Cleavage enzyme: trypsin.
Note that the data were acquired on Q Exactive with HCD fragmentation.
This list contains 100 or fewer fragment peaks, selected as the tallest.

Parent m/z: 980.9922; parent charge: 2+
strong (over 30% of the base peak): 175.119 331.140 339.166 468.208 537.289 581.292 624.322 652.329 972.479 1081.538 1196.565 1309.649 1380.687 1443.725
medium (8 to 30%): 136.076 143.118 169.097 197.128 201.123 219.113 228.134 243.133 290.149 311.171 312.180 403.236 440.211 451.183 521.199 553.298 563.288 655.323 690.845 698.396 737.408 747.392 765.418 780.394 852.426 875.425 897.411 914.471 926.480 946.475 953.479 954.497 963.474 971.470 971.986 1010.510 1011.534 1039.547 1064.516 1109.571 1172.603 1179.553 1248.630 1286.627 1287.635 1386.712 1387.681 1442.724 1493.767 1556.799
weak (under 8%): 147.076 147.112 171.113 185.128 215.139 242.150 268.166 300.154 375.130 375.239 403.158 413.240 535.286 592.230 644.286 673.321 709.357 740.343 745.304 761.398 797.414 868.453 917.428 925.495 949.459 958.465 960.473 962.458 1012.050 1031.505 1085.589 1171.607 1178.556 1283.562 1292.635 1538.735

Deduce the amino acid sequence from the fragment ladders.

Charge 2+ and m/z 980.9922 put the neutral mass of the precursor at 1959.970 Da.

y series read C-terminus first; origin at water plus a proton (19.018):
y1 175.119: +156.101 = R
y2 312.180: +137.061 = H
y4 537.289: +225.109 = maybe P + Q; order not shown
y5 624.322: +87.033 = S
y6 737.408: +113.086 = L/I
y7 852.426: +115.018 = D
y8 953.479: +101.053 = T
y9 1081.538: +128.059 = Q
y10 1196.565: +115.027 = D
y11 1309.649: +113.084 = L/I
y12 1380.687: +71.038 = A
y13 1493.767: +113.080 = L/I
How far from the last y ion to MH+? 467.21 = an unresolved gap

The b-ion series, read from the N-terminus, with a start of 1.007 (one proton):
b ion 339.166: +338.159 = an unresolved gap
b ion 468.208: +129.042 = E
b ion 581.292: +113.084 = L/I
b ion 652.329: +71.037 = A
b ion 765.418: +113.089 = L/I

Together the steps give [gap 338.159]ELALDQTDLS[gap 225.109]HR, with each open stretch written as its mass. Mass does not tell L from I, so L stands for either.

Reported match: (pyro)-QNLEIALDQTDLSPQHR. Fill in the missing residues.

(pyro)-QNL weighs 338.159, for the gap of 338.159.
PQ weighs 225.111, for the gap of 225.109.
Calculated mass 1959.965 Da; observed 1959.970 Da.

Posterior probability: 0.99
Fragment assignments: 468.208 = b4, 581.292 = b5, 1196.565 = y10, 652.329 = b6, 537.289 = y4, 1380.687 = y12, 339.166 = b3, 1309.649 = y11, 624.322 = y5, 1081.538 = y9, 972.479 = p-NH3++, 175.119 = y1, 953.479 = y8, 737.408 = y6, 971.986 = p-H2O++, 852.426 = y7, 747.392 = y13++, 311.171 = a3, 243.133 = LE internal, 690.845 = y12++, 553.298 = a5, 765.418 = b7, 228.134 = NL internal, 312.180 = y2, 451.183 = b4-NH3, 440.211 = a4, 1179.553 = y10-H2O 13C, 1493.767 = y13, 1064.516 = y9-NH3, 201.123 = LS internal, 655.323 = y11++, 185.128 = IA internal, 868.453 = y15++, 413.240 = IALD internal, 1178.556 = y10-H2O, 215.139 = LE-CO internal, 300.154 = ALD internal